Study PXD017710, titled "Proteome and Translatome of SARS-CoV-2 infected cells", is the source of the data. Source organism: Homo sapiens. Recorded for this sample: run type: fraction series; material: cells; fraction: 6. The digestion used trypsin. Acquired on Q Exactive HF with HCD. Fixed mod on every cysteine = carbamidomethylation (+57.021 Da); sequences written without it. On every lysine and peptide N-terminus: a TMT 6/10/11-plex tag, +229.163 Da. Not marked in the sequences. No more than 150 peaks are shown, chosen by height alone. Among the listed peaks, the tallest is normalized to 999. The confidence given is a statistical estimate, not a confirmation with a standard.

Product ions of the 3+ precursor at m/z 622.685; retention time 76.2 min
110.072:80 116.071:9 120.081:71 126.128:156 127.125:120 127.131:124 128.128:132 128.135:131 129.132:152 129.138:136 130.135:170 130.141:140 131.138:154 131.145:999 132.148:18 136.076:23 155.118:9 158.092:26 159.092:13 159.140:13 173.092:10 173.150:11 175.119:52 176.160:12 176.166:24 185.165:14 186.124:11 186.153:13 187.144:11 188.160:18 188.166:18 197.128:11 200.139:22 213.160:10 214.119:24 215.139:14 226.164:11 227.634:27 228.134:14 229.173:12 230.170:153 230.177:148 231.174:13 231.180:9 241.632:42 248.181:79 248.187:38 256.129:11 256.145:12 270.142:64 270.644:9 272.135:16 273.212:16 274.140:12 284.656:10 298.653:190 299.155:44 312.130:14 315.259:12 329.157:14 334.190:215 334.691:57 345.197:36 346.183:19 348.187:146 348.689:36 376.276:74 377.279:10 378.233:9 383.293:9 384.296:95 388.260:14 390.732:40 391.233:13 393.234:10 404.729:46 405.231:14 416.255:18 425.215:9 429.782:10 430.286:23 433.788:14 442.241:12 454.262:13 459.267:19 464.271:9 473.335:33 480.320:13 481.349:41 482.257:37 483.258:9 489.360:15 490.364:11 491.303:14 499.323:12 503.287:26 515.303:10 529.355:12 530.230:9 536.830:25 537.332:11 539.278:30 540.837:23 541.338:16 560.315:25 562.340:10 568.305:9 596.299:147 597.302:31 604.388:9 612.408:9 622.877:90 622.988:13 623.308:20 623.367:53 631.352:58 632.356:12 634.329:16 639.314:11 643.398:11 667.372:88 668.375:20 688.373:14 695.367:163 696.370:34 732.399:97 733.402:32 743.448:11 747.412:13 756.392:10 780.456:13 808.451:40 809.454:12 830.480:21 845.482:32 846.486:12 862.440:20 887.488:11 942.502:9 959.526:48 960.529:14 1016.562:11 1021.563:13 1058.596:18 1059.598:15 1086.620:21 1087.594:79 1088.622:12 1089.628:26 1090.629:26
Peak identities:
mz,ion
110.072,immonium H
126.128,tag reporter
127.125,tag reporter
127.131,tag reporter
128.128,tag reporter
128.135,tag reporter
129.132,tag reporter
129.138,tag reporter
130.135,tag reporter
130.141,tag reporter
131.138,tag reporter
131.145,tag reporter
132.148,tag reporter isotope
158.092,y1-NH3
173.092,int. TA
175.119,y1
185.165,int. VI-CO
186.124,int. VN-CO
187.144,int. IT-CO
197.128,int. IT-H2O
200.139,int. NI-CO
213.160,int. VI
214.119,int. VN
215.139,int. IT
228.134,int. NI
230.170,tag ion
231.174,tag ion isotope
241.632,b2++
256.129,int. TAT-H2O
270.142,b3++
270.644,b3++ isotope
272.135,y2-NH3
274.140,int. TAT
298.653,b4++
299.155,b4++ isotope
329.157,y3-NH3
345.197,b1
346.183,y3
348.187,b5++
348.689,b5++ isotope
404.729,b6++
405.231,b6++ isotope
442.241,y4-NH3
454.262,b7++
459.267,y4
482.257,b2
483.258,b2 isotope
539.278,b3
560.315,y5
568.305,a4
596.299,b4
597.302,b4 isotope
631.352,y6
632.356,y6 isotope
667.372,a5
668.375,a5 isotope
695.367,b5
696.370,b5 isotope
732.399,y7
733.402,y7 isotope
780.456,a6
808.451,b6
809.454,b6 isotope
845.482,y8
846.486,y8 isotope
942.502,y9-NH3
959.526,y9
960.529,y9 isotope
1021.563,b8
1058.596,y10
1059.598,y10 isotope
Rank 1: DHGGVIVNITATLGNR
Match probability: 0.99
Mods: only the fixed ones
Molecular formula: C77[13C]4H137N24[15N]O25
Calculated monoisotopic mass: 1865.0322 Da
Backbone bonds with an ion: 14 of 15
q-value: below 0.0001
From protein: Peroxisomal 2,4-dienoyl-CoA reductase [(3E)-enoyl-CoA-producing] (DECR2, Q9NUI1)
Organism: Homo sapiens
Observed mass: 1865.033 Da
Order not fixed by the main ion series: G14-N15